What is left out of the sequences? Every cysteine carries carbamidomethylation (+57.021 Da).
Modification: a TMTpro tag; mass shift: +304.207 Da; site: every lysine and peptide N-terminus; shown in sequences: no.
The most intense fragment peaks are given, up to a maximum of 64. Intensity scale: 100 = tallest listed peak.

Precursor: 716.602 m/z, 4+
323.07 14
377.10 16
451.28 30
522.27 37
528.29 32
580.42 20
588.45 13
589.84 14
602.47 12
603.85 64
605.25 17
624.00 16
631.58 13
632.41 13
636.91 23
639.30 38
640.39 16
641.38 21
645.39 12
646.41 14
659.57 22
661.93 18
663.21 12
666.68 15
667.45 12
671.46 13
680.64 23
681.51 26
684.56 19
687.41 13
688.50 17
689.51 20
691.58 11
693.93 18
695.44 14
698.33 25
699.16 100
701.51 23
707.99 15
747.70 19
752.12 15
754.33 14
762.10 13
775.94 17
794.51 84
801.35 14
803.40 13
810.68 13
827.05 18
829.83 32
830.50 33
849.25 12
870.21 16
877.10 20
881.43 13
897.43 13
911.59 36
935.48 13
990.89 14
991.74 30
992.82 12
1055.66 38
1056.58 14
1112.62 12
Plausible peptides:
#1 NGEFELMHVDEFIDELLHSER 0.99
Mods: only the fixed ones; Monoisotopic mass: 2862.3819 Da; Explained intensity: 25%; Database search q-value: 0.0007; From protein: Pre-mRNA-splicing factor 38A (PRPF38A, Q8NAV1); Location: 136-156; Species: Homo sapiens; Stretches of unproven order: N1-E3, F4-E5, D10-E11, I13-D14, H18-R21
Marked peaks:
528.29	y4
641.38	y5
754.33	y6
752.12	y12 2+
801.35	y13 2+
870.21	y14 2+
935.48	y15 2+
605.25	b3
881.43	b5
681.51	b9 2+
803.40	b11 2+
877.10	b12 2+
990.89	b14 2+
1055.66	b15 2+
794.51	b11-H2O 2+

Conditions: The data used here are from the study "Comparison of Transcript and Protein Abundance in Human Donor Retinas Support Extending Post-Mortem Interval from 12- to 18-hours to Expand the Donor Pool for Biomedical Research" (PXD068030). The sample originates from Homo sapiens. Sample conditions: material: retina (macular punch inferior to fovea); mixed in multiplex: post-mortem interval 12 h and 18 h, 7 donors; fraction: high pH fraction 25% acetonitrile. Digestion protease: trypsin. Mass spectrometer Orbitrap Eclipse, fragmentation CID. Fragment tolerance: 0.5 m/z.